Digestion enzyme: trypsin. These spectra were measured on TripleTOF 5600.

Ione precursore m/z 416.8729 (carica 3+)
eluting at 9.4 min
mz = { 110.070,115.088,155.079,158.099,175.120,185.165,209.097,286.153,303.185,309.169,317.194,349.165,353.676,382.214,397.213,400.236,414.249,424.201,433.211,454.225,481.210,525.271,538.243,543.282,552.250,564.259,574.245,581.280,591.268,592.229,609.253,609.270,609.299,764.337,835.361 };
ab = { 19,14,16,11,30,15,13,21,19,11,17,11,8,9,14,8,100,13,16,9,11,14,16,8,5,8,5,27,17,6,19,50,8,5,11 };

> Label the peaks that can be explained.
175.120 y1 +R
317.194 y3 +AA
414.249 y4 +P
543.282 y5 +E
424.201 b5
552.250 b7 +AG
609.270 b8 +G
835.361 b10 +PE
397.213 y4-NH3
525.271 y5-H2O
591.268 b8-H2O
581.280 a8
155.079 internal GP
110.070 immonium H

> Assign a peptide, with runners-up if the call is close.
  AGAHSAGGPEPAAR (very strong)

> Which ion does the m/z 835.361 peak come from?
m/z 835.361: b10, the first 10 residues (AGAHSAGGPE), charge 1+.

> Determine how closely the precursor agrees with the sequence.
The calculated value is m/z 416.8742, and the resulting error is -3.1 ppm.

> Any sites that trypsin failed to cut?
No site was missed.